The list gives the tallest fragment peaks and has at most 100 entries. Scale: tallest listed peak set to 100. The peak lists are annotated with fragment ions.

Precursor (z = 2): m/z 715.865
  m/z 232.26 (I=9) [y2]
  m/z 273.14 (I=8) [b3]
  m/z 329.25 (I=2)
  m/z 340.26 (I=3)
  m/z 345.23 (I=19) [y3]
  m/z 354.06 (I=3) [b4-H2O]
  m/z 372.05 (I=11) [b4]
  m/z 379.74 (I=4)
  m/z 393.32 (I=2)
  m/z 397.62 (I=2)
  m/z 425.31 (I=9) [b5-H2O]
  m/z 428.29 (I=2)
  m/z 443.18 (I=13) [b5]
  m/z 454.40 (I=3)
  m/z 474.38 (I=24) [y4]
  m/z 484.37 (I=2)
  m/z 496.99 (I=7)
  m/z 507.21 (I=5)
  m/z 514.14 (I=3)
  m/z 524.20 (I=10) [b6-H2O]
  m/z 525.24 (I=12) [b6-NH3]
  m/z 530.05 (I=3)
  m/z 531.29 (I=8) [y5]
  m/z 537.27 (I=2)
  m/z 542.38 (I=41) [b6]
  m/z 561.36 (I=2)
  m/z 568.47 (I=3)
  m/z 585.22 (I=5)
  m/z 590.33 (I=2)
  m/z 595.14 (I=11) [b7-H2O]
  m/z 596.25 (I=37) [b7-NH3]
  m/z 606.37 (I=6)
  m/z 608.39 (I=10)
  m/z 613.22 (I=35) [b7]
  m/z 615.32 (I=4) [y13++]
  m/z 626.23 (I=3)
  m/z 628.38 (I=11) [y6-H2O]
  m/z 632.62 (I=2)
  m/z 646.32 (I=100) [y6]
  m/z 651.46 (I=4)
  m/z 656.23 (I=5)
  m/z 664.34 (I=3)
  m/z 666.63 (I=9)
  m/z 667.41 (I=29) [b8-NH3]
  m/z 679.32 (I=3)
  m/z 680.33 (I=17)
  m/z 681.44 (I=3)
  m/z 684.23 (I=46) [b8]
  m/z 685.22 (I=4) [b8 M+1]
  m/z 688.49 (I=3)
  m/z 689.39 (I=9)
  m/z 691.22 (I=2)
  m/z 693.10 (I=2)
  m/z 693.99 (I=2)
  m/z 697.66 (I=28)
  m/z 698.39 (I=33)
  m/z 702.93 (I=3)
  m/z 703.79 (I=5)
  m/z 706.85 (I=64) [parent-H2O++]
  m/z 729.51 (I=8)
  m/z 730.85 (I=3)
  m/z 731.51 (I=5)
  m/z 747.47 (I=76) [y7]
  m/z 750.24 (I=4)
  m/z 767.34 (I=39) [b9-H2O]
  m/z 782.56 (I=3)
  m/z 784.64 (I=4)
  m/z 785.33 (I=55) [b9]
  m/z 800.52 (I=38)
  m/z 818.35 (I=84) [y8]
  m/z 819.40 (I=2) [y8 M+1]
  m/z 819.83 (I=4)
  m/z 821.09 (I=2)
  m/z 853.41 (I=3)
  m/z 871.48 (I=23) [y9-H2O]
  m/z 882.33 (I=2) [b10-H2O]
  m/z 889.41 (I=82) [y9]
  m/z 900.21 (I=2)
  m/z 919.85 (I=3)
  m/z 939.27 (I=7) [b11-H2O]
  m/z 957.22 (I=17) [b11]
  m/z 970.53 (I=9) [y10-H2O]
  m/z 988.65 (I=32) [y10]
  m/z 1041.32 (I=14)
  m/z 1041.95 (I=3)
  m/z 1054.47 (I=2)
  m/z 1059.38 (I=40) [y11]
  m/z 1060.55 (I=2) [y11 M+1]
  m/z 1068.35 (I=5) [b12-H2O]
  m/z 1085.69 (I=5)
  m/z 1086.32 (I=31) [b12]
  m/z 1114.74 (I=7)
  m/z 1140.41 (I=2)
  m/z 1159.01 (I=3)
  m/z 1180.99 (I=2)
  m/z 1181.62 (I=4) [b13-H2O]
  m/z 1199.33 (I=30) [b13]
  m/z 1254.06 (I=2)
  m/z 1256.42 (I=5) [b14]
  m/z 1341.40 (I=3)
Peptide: NSAVAVAATN(+0.98)GELGR
Certainty: 0.99
Theoretical neutral mass: 1429.7161 Da
Cleavages seen: 13 of 14
Taxon: Nephila pilipes
Measured neutral mass: 1429.715 Da
Residues whose order the peaks leave open: N1-S2

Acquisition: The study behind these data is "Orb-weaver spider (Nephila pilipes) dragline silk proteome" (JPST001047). Taxon: Nephila pilipes. Experimental condition: material: dragline silk. enzyme=trypsin. Mass spectrometer: LTQ Orbitrap. Expect fragment mass errors of up to 0.5 m/z.